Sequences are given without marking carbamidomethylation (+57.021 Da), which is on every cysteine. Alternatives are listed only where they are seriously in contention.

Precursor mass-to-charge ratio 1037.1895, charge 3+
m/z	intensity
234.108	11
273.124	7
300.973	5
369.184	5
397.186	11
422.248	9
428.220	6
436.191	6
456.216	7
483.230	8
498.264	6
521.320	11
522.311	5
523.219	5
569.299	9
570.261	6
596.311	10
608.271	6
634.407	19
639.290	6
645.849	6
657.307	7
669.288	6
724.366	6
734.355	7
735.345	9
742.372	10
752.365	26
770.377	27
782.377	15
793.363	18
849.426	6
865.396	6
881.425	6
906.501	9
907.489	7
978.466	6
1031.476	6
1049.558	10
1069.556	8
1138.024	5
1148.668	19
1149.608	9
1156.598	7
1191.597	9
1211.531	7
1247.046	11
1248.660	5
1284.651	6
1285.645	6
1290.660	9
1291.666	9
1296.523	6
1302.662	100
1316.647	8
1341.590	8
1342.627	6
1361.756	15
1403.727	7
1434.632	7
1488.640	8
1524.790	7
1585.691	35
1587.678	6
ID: VLSANLHGGSLVVNYPFDDDEQGLATYSK
ID confidence: 85%
Modifications: none; Theoretical neutral mass: 3108.5040 Da; Intensity explained: 17%; Cleavages seen: 7 of 28; Protein's organism: Homo sapiens; Neutral mass: 3108.547 Da
Assigned peaks:
234.108	11	?
273.124	7	?
300.973	5	?
369.184	5	?
397.186	11	?
422.248	9	?
428.220	6	?
436.191	6	?
456.216	7	?
483.230	8	?
498.264	6	y4
521.320	11	?
522.311	5	?
523.219	5	?
569.299	9	y5
570.261	6	?
596.311	10	?
608.271	6	?
634.407	19	?
639.290	6	?
645.849	6	?
657.307	7	?
669.288	6	?
724.366	6	?
734.355	7	?
735.345	9	?
742.372	10	?
752.365	26	?
770.377	27	?
782.377	15	?
793.363	18	y14++
849.426	6	?
865.396	6	?
881.425	6	?
906.501	9	?
907.489	7	?
978.466	6	?
1031.476	6	?
1049.558	10	b11
1069.556	8	?
1138.024	5	?
1148.668	19	?
1149.608	9	?
1156.598	7	?
1191.597	9	?
1211.531	7	?
1247.046	11	?
1248.660	5	?
1284.651	6	?
1285.645	6	?
1290.660	9	?
1291.666	9	?
1296.523	6	?
1302.662	100	?
1316.647	8	?
1341.590	8	y12
1342.627	6	?
1361.756	15	b14
1403.727	7	?
1434.632	7	?
1488.640	8	y13
1524.790	7	b15
1585.691	35	y14
1587.678	6	?

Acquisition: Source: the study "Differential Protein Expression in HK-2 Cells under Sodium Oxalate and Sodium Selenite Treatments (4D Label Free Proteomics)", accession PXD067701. The sample was obtained from Homo sapiens. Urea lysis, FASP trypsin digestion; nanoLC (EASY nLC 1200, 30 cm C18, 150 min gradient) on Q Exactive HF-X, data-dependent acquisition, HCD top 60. Conditions of this sample: strain: HK-2; material: cells; treatment: sodium oxalate. enzyme=trypsin. The spectra were recorded with HCD fragmentation.